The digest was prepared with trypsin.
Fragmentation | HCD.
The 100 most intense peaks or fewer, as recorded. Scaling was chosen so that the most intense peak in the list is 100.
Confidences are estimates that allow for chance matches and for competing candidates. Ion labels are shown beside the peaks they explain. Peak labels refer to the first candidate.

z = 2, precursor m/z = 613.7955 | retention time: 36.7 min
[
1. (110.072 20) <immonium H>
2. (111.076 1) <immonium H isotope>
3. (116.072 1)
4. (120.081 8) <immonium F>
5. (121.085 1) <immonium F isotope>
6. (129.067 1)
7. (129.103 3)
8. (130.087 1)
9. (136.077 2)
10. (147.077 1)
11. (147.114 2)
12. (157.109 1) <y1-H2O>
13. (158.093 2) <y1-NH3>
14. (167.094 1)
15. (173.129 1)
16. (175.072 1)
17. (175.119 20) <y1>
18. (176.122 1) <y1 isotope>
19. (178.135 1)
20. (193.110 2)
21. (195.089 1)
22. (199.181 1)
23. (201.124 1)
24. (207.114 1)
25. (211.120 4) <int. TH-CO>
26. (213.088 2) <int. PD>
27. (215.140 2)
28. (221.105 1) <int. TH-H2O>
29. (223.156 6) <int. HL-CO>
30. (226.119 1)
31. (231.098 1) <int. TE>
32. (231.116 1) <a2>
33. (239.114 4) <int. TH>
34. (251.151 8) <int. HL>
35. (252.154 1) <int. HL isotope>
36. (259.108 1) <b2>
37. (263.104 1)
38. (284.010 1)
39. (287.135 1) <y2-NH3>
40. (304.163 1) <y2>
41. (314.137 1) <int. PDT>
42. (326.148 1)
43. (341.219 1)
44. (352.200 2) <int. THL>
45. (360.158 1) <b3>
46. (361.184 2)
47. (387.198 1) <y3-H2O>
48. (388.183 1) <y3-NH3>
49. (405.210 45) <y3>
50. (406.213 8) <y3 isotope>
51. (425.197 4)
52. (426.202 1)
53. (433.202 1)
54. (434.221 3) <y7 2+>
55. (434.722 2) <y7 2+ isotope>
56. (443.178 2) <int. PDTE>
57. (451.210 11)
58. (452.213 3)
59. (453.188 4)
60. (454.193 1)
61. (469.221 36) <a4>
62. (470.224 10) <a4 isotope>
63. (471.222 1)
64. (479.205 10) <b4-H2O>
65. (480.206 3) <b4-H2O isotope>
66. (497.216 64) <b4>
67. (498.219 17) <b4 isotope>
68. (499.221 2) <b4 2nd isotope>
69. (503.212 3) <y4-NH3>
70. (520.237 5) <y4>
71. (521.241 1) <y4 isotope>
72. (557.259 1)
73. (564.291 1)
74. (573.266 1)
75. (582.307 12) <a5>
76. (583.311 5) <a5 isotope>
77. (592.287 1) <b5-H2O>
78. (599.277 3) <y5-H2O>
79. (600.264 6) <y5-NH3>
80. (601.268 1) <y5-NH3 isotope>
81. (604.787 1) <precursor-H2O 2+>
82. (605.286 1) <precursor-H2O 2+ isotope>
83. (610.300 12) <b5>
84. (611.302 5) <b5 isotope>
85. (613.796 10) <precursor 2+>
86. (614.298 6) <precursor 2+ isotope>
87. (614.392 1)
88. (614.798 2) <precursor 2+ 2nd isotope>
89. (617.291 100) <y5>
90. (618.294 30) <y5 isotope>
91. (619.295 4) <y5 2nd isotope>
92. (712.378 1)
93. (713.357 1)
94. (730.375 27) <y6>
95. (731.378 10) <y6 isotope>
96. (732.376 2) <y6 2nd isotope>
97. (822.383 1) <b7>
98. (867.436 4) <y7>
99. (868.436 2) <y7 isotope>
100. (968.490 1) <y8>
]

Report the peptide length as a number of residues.
A total of 10 residues.

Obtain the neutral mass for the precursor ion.
1225.576 Da [(m/z − 1.00728) × 2].

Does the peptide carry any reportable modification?
Yes, specifically cyclisation to pyroglutamate on the N-terminus.

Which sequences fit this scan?
[-17.0265]-QFTHLPDTER (0.99)

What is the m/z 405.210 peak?
The identity of the m/z 405.210 peak is y3: the last 3 residues (TER), charge 1+.

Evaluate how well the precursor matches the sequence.
The m/z calculates to 613.7937, so the error is +3.0 ppm.

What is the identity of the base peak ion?
The peak at m/z 617.291 is assigned to y5, which represents the last 5 residues (PDTER), charge 1+.